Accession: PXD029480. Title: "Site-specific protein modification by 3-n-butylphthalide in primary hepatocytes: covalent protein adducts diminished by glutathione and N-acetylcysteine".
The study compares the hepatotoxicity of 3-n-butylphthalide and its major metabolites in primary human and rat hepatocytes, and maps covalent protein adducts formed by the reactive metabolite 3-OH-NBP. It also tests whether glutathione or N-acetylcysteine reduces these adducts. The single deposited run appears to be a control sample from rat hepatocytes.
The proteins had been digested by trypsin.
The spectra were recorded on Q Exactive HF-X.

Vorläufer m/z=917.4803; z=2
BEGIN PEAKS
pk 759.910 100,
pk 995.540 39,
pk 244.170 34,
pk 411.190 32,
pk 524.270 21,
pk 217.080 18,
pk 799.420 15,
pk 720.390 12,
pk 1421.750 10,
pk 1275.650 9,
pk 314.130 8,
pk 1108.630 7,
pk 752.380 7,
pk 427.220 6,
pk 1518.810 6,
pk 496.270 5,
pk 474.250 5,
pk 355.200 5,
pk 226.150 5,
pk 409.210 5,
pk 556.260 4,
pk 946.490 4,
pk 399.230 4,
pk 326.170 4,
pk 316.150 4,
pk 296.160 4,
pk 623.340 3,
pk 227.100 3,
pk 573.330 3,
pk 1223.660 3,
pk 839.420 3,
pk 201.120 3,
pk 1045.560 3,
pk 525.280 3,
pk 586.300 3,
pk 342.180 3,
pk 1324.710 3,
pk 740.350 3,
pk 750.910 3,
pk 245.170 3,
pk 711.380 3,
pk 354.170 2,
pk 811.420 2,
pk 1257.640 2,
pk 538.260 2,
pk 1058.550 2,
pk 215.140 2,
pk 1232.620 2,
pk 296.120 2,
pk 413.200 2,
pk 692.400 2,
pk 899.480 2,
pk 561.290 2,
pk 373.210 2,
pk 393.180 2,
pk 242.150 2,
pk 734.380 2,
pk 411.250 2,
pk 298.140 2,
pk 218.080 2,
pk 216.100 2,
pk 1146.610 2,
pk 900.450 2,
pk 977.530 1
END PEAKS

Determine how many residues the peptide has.
It contains 17 residues.

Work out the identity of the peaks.
244.170 is y2, 373.210 is y3, 474.250 is y4, 573.330 is y5, 799.420 is y7, 995.540 is y9, 1108.630 is y10, 1223.660 is y11, 1324.710 is y12, 1421.750 is y13, 711.380 is y13++, 1518.810 is y14, 759.910 is y14++, 217.080 is b2, 316.150 is b3, 413.200 is b4, 839.420 is b8, 355.200 is y3-H2O, 977.530 is y9-H2O, 750.910 is y14-H2O++, 298.140 is b3-H2O, 811.420 is a8, 296.160 is int PPT, 326.170 is int EVP, 411.190 is int PPTD, 427.220 is int PTDI, 524.270 is int PPTDI, 556.260 is int PEVTE, 623.340 is int PTDIPV

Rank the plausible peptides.
- SEVPPTDIPVPEVTEPK (0.99)

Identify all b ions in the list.
b2, b3, b4 and b8.

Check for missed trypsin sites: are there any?
Missed sites: 0.